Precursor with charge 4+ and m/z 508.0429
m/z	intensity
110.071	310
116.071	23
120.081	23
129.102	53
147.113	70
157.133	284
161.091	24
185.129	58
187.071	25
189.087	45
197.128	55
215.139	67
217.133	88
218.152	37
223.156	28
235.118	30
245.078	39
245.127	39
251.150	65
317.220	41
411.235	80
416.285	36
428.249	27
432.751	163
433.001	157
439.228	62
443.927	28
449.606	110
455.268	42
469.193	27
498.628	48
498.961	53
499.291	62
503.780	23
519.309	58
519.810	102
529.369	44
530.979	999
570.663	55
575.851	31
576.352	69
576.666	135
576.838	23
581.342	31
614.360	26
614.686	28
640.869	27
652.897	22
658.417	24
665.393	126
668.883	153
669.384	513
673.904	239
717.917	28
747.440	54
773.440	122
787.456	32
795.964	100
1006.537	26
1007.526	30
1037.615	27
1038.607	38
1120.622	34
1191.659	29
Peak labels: y8²⁺ (455.27), y12²⁺ (673.90), y12³⁺ (449.61), y13²⁺ +F (747.44), y13³⁺ (498.63), y14²⁺ +P (795.96), y14³⁺ (530.98), y15³⁺ +H (576.67), y15⁴⁺ (432.75), y16³⁺ +L (614.36), b2 +ST (189.09), b4 +LH (439.23), b10 (1120.62), y10-NH3²⁺ (581.34), y12-NH3²⁺ (665.39), y14-NH3²⁺ (787.46), a2 (161.09), a4 (411.24), internal AL-CO (157.13), internal AL (185.13), internal TL-H2O (197.13), internal TL (215.14), internal PF-CO (217.13), internal LH-CO (223.16), internal HP (235.12), internal PF (245.13), internal LH (251.15), immonium H (110.07), immonium F (120.08), y15⁴⁺+i (433.00), y13³⁺+i (498.96), y13³⁺+2i (499.29)
Interpretation: STLHPFPALRPPRELAAR
Match confidence: 90%
PTMs: none | Formula: C92H149N29O23 | Monoisotopic mass: 2028.1381 Da | Error: +2.2 ppm | Cleavages seen: 6 of 17 | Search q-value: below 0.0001 | Protein match: DUF1015 domain-containing protein (Amuc_0704, B2UQ06) | Position in protein: 2-19 | Organism: Akkermansia muciniphila | Observed mass: 2028.142 Da

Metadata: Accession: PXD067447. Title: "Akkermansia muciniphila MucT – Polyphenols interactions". Organism of origin: Akkermansia muciniphila ATCC BAA-835. Sample conditions: strain: MucT (ATCC BAA-835); material: cells; medium: basal medium; treatment: vehicle control; time: 21 h. The protease here was trypsin. Acquisition: HCD on Orbitrap Exploris 480.